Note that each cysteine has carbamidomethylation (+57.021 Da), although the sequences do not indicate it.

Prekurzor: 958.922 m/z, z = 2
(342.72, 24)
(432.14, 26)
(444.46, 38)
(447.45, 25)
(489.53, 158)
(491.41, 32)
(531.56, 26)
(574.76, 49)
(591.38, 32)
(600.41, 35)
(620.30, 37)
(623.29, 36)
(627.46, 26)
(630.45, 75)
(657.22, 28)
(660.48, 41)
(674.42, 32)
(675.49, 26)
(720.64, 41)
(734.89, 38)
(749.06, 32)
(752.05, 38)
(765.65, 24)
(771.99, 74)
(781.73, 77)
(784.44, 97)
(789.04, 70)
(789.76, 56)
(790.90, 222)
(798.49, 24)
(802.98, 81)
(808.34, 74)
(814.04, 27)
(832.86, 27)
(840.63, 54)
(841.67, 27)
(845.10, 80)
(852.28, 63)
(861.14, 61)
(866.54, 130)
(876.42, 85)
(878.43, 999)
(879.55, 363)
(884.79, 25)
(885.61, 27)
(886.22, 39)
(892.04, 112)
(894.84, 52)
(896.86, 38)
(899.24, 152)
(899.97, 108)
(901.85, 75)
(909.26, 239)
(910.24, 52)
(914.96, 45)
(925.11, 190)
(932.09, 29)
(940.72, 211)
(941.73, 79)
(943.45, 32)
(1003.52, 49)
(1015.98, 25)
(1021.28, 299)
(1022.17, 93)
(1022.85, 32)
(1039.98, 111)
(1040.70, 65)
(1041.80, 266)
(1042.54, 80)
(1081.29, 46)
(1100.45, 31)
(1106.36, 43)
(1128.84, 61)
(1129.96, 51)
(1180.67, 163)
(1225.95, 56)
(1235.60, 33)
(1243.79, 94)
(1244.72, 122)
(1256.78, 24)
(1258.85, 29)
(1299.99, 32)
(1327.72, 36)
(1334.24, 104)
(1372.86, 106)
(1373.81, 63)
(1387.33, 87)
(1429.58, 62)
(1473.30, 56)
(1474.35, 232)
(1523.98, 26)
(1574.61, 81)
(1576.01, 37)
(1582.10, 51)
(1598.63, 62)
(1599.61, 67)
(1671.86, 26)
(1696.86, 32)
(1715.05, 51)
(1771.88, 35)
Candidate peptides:
1. N[Deamidated]GGITTEDSYPYEGIDGK, probability 0.99
PTMs: deamidation on N1
Monoisotopic mass: 1915.8323 Da
Intensity explained: 31%
Taxon: Arabidopsis thaliana
Residues whose order the peaks leave open: N1-I4, Y12-E13, G14-K18
Ions assigned: 444.46 is b5; 489.53 is y5; 600.41 is y6-H2O; 674.42 is b7; 781.73 is y7; 876.42 is b9; 878.43 is y8; 879.55 is y8 isotope; 1041.80 is y9; 1128.84 is y10; 1129.96 is y10 isotope; 1243.79 is y11; 1372.86 is y12; 1373.81 is y12 isotope; 1574.61 is y14; 1696.86 is b16-NH3

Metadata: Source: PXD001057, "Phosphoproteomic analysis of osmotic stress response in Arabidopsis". Taxon: Arabidopsis thaliana. Sample conditions: strain: Columbia-0; genotype: wild type; time: 10 d growth, 5 min treatment; medium: modified Murashige and Skoog liquid medium with 1% sucrose; extract: soluble fraction, phosphopeptides enriched by TiO2; fraction: SCX fraction 6. Tandem mass spectra were obtained on LTQ Orbitrap. The fragment scans are low resolution (about ±0.5 m/z).